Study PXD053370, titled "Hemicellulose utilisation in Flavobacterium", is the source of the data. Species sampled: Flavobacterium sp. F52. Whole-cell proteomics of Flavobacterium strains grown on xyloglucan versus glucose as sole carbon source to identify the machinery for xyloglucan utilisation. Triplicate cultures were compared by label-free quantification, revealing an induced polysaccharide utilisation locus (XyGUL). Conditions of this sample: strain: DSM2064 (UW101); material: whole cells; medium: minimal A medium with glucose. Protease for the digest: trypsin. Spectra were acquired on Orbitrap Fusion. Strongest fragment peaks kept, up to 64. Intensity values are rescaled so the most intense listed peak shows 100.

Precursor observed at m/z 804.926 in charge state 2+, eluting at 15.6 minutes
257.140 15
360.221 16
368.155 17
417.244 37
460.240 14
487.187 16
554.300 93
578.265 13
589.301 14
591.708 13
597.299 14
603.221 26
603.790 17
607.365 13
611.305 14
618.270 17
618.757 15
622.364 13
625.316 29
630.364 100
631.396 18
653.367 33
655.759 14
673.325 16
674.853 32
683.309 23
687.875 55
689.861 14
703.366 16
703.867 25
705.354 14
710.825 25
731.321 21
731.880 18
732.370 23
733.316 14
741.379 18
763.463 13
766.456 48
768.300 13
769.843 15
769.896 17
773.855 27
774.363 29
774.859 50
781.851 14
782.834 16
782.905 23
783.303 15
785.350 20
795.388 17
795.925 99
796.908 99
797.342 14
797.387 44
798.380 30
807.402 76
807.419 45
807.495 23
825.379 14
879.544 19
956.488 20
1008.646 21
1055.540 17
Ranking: {"AYDHDKILVHGVGGK": "99%"}
Calculated monoisotopic mass: 1607.8420 Da
Protein match: PhoH-like protein (ybeZ, A0A1G5IWZ5)
Position in protein: 91-105
Precursor neutral mass: 1607.837 Da
Fragment ions: 360.22 y4, 417.24 y5, 554.30 y6, 653.37 y7, 766.46 y8, 879.54 y9, 630.36 y12^2, 687.88 y13^2, 487.19 b4, 956.49 b8, 1055.54 b9, 625.32 b11^2, 674.85 b12^2, 703.37 b13^2, 731.88 b14^2, 825.38 b7-18, 795.93 precursor-18^2, 703.87 b13^2 M+1